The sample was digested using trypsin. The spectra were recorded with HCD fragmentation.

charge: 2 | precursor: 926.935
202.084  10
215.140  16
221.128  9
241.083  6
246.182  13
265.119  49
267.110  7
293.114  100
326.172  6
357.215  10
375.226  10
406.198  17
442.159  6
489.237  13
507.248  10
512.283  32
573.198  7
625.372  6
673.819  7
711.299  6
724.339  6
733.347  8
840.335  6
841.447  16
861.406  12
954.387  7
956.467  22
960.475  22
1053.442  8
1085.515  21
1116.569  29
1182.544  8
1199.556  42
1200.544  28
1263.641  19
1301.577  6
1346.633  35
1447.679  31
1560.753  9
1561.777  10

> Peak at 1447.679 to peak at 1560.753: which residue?
The residue mass of leucine or isoleucine (L/I) is 113.084, which matches the gap of 113.074.

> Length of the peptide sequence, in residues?
Residue count: 15.

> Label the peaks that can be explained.
246.182 (y2 +VK), 375.226 (y3 +E), 512.283 (y4 +H), 625.372 (y5 +I), 841.447 (y7 +SE), 956.467 (y8 +D), 1085.515 (y9 +E), 1199.556 (y10 +N), 1346.633 (y11 +F), 673.819 (y11^2), 1447.679 (y12 +T), 724.339 (y12^2), 1560.753 (y13 +L), 293.114 (b2 +YE), 406.198 (b3 +L), 507.248 (b4 +T), 357.215 (y3-H2O), 1182.544 (y10-NH3), 489.237 (b4-H2O), 265.119 (a2), 215.140 (internal-LT), 267.110 (internal-HE)

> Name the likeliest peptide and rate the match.
* YELTFNEDSEIHEVK (99%)